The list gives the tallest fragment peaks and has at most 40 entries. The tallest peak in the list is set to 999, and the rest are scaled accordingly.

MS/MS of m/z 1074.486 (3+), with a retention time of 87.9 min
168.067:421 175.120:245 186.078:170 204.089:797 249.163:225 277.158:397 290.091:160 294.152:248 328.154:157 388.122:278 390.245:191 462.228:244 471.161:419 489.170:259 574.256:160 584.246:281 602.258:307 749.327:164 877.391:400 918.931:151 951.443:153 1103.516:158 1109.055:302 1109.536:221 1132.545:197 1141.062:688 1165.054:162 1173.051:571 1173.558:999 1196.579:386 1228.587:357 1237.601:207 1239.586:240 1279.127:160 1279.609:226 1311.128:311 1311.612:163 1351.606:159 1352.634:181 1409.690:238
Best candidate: C(+58.01)PETLFQPSFIGM(+15.99)ESAGIHETTYNSIM(+15.99)K
Conf.: fairly confident
Modified residues: carboxymethylation on C1, oxidation on M13 and oxidation on M27 | Molecular formula: C140H213N33O48S3 | Calculated mass: 3220.4403 Da | Intensity explained: 48% | Observed mass: 3220.436 Da | Order not shown by the fragments: C1-E3, P8-A16, G17-I18, H19-I26, M27-K28
Fragment annotation: y2 at 294.152 | y10 at 1239.586 | y12 at 1409.690 | y21^2 at 1173.051 | b3 at 388.122 | b4 at 489.170 | b5 at 602.258 | b6 at 749.327 | b7 at 877.391 | y21-CH4SO^2 at 1141.062 | y22-NH3^2 at 1228.587 | b4-H2O at 471.161 | b5-H2O at 584.246 | internal PET at 328.154 | y21^2 M+1 at 1173.558

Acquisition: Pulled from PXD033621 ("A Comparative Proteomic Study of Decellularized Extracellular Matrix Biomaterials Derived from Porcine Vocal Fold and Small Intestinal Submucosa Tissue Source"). Sample: Sus scrofa. Recorded for this sample: material: small intestinal submucosa; treatment: decellularized (commercial). The digest was prepared with trypsin. The instrument used was Orbitrap Fusion.